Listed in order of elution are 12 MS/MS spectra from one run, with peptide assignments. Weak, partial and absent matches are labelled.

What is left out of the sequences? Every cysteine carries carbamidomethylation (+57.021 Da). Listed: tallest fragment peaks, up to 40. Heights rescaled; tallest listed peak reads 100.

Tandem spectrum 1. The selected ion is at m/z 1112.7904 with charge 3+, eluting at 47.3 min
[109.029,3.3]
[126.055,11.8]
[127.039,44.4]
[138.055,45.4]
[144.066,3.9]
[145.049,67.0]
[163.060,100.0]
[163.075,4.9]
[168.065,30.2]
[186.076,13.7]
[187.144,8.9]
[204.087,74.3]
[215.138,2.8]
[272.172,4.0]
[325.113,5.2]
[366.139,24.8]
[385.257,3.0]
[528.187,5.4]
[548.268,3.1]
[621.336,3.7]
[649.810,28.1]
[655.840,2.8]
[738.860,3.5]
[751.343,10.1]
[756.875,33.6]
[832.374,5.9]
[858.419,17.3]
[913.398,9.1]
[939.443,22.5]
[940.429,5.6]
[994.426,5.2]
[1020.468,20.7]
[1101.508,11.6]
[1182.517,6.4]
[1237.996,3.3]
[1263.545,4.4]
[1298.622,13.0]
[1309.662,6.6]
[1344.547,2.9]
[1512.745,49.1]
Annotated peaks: 272.172 y2, 385.257 y3, 548.268 y9^2+, 215.138 b2, 187.144 a2, 138.055 HexNAc fragment oxonium, 144.066 HexNAc fragment oxonium, 168.065 HexNAc-2H2O oxonium, 186.076 HexNAc-H2O oxonium, 204.087 HexNAc oxonium, 366.139 HexHexNAc oxonium, 528.187 Hex2HexNAc oxonium, 756.875 Y1^2+, 858.419 Y2^2+, 939.443 Y3^2+, 1020.468 Y4^2+, 1101.508 Y5^2+, 1309.662 Y0, 1512.745 Y1
Possible peptides:
1. TIPN(HexNAc2Hex10)TTCHLPR | 0.90
PTMs: an N-glycan of composition HexNAc2Hex10 on N4; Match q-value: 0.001; Protein's organism: Mus musculus; Observed mass: 3335.349 Da

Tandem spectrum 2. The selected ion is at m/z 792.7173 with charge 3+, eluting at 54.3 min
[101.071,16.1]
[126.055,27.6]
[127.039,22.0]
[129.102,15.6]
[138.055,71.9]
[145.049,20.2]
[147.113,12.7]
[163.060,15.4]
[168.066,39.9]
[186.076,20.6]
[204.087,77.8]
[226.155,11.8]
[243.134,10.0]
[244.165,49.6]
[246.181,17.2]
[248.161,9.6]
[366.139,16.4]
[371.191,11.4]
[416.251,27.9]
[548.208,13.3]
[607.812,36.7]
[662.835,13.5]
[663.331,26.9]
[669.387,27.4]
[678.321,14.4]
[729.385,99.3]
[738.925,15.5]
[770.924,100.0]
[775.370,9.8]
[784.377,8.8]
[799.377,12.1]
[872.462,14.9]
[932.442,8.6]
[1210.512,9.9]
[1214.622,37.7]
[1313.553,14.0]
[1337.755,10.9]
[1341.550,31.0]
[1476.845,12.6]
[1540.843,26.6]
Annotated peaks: nothing assigned
Possible peptides: unknown
Observed mass: 2375.130 Da

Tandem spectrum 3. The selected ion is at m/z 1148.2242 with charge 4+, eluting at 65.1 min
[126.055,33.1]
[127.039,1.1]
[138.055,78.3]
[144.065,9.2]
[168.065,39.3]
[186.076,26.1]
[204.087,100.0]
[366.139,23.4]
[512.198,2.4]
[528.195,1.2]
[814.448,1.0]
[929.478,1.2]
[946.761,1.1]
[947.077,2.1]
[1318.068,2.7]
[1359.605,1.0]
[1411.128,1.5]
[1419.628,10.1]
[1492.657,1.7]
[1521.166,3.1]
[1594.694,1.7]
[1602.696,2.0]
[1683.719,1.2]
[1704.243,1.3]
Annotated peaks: nothing assigned
Possible peptides: not identified
Observed mass: 4588.868 Da

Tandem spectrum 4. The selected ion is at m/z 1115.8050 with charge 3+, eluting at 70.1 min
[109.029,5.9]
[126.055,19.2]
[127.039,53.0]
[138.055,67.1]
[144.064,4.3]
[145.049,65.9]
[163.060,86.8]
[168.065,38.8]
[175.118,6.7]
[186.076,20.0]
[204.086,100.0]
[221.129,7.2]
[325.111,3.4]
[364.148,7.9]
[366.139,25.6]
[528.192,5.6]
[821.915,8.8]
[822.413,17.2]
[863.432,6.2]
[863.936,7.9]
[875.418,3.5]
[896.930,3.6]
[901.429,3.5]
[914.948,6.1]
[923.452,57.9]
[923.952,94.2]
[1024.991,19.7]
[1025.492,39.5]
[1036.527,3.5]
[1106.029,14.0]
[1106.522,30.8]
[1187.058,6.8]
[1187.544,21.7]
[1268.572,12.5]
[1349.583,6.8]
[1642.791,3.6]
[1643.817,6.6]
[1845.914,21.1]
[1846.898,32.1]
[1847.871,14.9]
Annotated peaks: nothing assigned
Possible peptides: unassigned
Observed mass: 3344.393 Da

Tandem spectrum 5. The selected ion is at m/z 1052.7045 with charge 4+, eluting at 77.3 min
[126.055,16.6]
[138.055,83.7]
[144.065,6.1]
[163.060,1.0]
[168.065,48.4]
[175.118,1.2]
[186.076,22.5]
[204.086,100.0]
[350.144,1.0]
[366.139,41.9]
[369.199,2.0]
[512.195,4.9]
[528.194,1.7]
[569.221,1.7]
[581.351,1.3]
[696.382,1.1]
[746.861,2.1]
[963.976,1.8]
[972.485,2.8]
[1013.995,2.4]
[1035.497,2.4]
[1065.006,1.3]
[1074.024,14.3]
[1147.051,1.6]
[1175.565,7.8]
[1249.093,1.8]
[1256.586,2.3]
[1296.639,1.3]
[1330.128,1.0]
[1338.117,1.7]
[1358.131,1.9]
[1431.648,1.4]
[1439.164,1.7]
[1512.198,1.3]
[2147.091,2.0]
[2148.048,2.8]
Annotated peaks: 175.118 y1, 369.199 y3, 581.351 y5, 696.382 y6, 138.055 HexNAc fragment oxonium, 144.065 HexNAc fragment oxonium, 168.065 HexNAc-2H2O oxonium, 186.076 HexNAc-H2O oxonium, 204.086 HexNAc oxonium, 366.139 HexHexNAc oxonium, 512.195 HexHexNAcFuc oxonium, 528.194 Hex2HexNAc oxonium, 972.485 Y0^2+, 1074.024 Y1^2+, 1147.051 Y1+Fuc^2+, 1175.565 Y2^2+, 1256.586 Y3^2+
Possible peptides:
1. TQLTCSLNSSGVDIVGHR carrying about 2264 Da of N-glycan of unsettled composition | 0.90
Observed mass: 4206.789 Da

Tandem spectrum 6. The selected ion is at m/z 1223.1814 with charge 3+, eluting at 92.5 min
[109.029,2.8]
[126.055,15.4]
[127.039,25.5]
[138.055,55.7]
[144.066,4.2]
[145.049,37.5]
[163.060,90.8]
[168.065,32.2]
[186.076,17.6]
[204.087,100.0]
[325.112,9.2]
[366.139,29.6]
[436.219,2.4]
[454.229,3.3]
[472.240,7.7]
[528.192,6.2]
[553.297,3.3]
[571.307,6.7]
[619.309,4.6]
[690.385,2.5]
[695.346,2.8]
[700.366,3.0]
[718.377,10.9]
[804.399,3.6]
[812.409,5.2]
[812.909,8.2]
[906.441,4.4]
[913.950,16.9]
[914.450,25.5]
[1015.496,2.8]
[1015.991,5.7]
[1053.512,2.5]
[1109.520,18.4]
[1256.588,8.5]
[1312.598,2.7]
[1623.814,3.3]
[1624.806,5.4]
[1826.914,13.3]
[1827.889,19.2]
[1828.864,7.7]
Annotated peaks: 695.346 y6, 906.441 y8, 1053.512 y9, 472.240 b5, 571.307 b6, 718.377 b7, 454.229 b5-H2O, 553.297 b6-H2O, 700.366 b7-H2O, 690.385 a7, 138.055 HexNAc fragment oxonium, 144.066 HexNAc fragment oxonium, 168.065 HexNAc-2H2O oxonium, 186.076 HexNAc-H2O oxonium, 204.087 HexNAc oxonium, 366.139 HexHexNAc oxonium, 528.192 Hex2HexNAc oxonium, 812.409 Y0^2+, 913.950 Y1^2+, 1015.496 Y2^2+, 1623.814 Y0, 812.909 Y0^2+ iso1, 914.450 Y1^2+ iso1, 1015.991 Y2^2+ iso1, 1624.806 Y0 iso1
Possible peptides:
1. VGVTDVFPNGTQFSR, glycosylated (about 2044 Da of glycan, composition uncertain) | 0.90
Observed mass: 3666.522 Da

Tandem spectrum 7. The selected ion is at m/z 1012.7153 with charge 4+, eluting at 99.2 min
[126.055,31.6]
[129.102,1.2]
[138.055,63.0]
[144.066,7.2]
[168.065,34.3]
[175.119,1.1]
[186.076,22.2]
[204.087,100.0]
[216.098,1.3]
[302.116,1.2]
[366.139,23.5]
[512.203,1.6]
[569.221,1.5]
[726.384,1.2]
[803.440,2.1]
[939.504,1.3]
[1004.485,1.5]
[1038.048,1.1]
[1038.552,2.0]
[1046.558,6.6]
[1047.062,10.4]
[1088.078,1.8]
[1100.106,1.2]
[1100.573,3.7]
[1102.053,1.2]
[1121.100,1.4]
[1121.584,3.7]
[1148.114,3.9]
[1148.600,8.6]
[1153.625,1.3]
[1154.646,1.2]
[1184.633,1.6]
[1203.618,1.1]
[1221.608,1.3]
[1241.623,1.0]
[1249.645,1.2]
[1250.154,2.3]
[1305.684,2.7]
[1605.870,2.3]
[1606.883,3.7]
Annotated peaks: 726.384 y6, 1153.625 y10, 1605.870 y14, 803.440 y14^2+, 216.098 b2, 939.504 b9, 129.102 y1-H2O, 1121.584 b11-H2O, 1249.645 b12-H2O, 138.055 HexNAc fragment oxonium, 144.066 HexNAc fragment oxonium, 168.065 HexNAc-2H2O oxonium, 186.076 HexNAc-H2O oxonium, 204.087 HexNAc oxonium, 366.139 HexHexNAc oxonium, 512.203 HexHexNAcFuc oxonium, 1046.558 Y0^2+, 1148.114 Y1^2+, 1047.062 Y0^2+ iso1, 1606.883 y14 iso1
Possible peptides:
1. NTTGLPQNILSQVHQLNSK plus an N-glycan near 1956 Da; its composition is open | 0.90
Observed mass: 4046.832 Da

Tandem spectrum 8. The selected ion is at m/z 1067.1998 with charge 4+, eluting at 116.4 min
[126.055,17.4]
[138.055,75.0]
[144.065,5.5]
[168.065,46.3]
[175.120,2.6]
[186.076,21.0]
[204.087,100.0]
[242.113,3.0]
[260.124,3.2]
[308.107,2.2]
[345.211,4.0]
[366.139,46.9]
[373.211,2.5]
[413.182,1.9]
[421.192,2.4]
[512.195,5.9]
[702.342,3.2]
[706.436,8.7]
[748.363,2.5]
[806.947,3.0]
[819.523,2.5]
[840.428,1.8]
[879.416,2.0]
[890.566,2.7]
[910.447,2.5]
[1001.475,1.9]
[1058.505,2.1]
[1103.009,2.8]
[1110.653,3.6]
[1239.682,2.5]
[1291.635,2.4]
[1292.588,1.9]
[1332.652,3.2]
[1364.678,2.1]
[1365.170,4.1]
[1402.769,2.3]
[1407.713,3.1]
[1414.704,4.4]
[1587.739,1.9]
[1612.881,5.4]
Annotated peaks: 175.120 y1, 308.107 b2, 421.192 b3, 748.363 b6, 879.416 b7, 138.055 HexNAc fragment oxonium, 144.065 HexNAc fragment oxonium, 168.065 HexNAc-2H2O oxonium, 186.076 HexNAc-H2O oxonium, 204.087 HexNAc oxonium, 366.139 HexHexNAc oxonium, 512.195 HexHexNAcFuc oxonium, 1001.475 Y0^2+, 1103.009 Y1^2+
Possible peptides:
1. FCILDVMSTGSSSVGNATR carrying about 2264 Da of N-glycan of unsettled composition | 0.90
Observed mass: 4264.770 Da

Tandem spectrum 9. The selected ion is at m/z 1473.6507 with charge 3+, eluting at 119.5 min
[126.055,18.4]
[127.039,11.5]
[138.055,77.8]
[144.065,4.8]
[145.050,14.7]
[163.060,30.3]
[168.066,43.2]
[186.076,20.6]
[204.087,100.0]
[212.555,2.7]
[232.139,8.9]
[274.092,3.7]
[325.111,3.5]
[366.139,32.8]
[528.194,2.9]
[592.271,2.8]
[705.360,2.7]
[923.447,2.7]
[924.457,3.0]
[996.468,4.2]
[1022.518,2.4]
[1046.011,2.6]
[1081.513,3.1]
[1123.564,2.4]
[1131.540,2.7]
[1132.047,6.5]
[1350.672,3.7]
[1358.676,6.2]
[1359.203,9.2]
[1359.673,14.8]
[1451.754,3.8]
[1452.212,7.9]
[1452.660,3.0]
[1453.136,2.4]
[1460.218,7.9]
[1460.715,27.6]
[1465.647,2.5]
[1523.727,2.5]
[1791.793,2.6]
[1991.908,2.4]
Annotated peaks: 232.139 y2, 592.271 y6, 705.360 y7, 923.447 y9, 1022.518 y10, 1123.564 y11, 1131.540 y22^2+, 924.457 b19-NH3^2+, 138.055 HexNAc fragment oxonium, 144.065 HexNAc fragment oxonium, 168.066 HexNAc-2H2O oxonium, 186.076 HexNAc-H2O oxonium, 204.087 HexNAc oxonium, 366.139 HexHexNAc oxonium, 528.194 Hex2HexNAc oxonium, 1358.676 Y0^2+, 1460.218 Y1^2+, 1132.047 y22^2+ iso1
Possible peptides:
1. GGLN(HexNAc2Hex8)LTAVTVTAENDHTVAFLGTSDGR | 0.90
PTMs: an N-glycan of composition HexNAc2Hex8 on N4; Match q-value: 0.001; Protein's organism: Mus musculus; Observed mass: 4417.930 Da

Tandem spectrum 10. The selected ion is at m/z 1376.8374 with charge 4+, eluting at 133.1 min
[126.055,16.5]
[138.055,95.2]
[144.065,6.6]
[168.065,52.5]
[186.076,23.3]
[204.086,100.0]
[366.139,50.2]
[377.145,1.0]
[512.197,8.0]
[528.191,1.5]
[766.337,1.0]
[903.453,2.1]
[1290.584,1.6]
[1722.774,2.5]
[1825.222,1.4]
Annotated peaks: nothing assigned
Possible peptides: unidentified
Observed mass: 5503.320 Da

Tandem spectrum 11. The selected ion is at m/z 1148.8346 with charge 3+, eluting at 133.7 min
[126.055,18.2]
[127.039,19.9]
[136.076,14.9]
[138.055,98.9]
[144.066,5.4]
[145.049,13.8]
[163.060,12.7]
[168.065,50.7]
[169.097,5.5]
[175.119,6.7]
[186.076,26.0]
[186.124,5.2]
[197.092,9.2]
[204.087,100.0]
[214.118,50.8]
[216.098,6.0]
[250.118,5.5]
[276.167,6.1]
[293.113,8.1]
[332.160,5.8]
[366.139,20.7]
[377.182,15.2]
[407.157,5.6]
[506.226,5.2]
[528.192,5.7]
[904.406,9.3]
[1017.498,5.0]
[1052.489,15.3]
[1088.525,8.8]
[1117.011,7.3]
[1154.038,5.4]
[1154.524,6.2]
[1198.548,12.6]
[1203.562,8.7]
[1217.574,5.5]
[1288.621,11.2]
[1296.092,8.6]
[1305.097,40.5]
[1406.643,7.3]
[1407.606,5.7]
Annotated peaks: 175.119 y1, 276.167 y2, 214.118 b2, 377.182 b3, 506.226 b4, 197.092 b2-NH3, 186.124 a2, 138.055 HexNAc fragment oxonium, 144.066 HexNAc fragment oxonium, 168.065 HexNAc-2H2O oxonium, 186.076 HexNAc-H2O oxonium, 204.087 HexNAc oxonium, 366.139 HexHexNAc oxonium, 528.192 Hex2HexNAc oxonium, 1203.562 Y0^2+, 1305.097 Y1^2+, 1406.643 Y2^2+, 216.098 internal GGT, 293.113 internal YE, 407.157 internal NYE, 136.076 Imm-Y
Possible peptides:
1. VNYEGGTWDWIAEALSSNHTR plus an N-glycan near 1038 Da; its composition is open | 0.90
Observed mass: 3443.482 Da

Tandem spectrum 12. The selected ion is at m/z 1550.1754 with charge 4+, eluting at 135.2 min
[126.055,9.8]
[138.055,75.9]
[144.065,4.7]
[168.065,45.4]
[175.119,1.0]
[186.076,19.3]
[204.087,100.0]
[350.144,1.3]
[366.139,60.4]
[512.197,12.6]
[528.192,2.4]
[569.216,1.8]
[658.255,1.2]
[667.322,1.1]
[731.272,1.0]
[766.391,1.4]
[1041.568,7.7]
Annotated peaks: nothing assigned
Possible peptides: no confident match
Observed mass: 6196.672 Da

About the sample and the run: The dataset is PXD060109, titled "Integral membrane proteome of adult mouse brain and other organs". The sample analysed here came from Mus musculus. The sample: genotype: wild type; material: kidney; extract: integral membrane fraction (carbonate-extracted); time: adult. The proteins were cleaved with trypsin.